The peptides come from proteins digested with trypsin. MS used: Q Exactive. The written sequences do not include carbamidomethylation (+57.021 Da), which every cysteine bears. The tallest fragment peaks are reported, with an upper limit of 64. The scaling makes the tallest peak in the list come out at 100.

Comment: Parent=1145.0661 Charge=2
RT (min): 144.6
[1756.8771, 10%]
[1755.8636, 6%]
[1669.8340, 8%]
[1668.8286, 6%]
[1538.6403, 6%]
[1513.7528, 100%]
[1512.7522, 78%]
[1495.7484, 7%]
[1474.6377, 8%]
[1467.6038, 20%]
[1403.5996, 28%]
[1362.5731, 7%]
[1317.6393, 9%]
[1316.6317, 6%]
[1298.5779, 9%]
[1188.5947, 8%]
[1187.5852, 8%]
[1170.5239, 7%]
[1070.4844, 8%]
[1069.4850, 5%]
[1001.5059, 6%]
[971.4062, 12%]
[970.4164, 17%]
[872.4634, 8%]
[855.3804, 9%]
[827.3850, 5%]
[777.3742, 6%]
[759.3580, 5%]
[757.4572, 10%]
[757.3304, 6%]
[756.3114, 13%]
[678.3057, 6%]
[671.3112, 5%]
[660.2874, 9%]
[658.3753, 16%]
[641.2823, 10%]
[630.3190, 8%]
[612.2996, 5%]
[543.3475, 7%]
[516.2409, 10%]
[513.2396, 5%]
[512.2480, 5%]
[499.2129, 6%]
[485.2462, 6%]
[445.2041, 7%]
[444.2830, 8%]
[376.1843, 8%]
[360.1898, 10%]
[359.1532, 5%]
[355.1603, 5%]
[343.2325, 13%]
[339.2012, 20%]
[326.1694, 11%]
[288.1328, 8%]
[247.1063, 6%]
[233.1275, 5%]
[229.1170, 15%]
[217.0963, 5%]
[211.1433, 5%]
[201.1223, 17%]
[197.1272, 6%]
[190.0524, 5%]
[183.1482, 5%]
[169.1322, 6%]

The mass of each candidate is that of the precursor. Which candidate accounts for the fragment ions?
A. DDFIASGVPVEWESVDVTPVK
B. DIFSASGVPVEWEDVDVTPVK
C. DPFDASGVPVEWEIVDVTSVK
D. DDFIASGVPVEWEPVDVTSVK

DIFSASGVPVEWEDVDVTPVK, labeled B. Match counts for b and y ions: 7 for A, 15 for B, 1 for C and 2 for D.

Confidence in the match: almost certain
Matched peaks:
* 343.2325 = y3 +PVK
* 444.2830 = y4 +T
* 543.3475 = y5 +V
* 658.3753 = y6 +D
* 872.4634 = y8 +DV
* 1001.5059 = y9 +E
* 1187.5852 = y10 +W
* 1316.6317 = y11 +E
* 1512.7522 = y13 +PV
* 1668.8286 = y15 +GV
* 1755.8636 = y16 +S
* 229.1170 = b2 +DI
* 376.1843 = b3 +F
* 678.3057 = b7
* 777.3742 = b8 +V
* 445.2041 = b4-18
* 516.2409 = b5-18
* 660.2874 = b7-18
* 759.3580 = b8-18
* 201.1223 = a2
* 326.1694 = internal PVE
* 512.2480 = internal PVEW
* 756.3114 = internal PVEWED
* 1188.5947 = y10 13C
* 1317.6393 = y11 13C
* 1513.7528 = y13 13C
* 1669.8340 = y15 13C
* 1756.8771 = y16 13C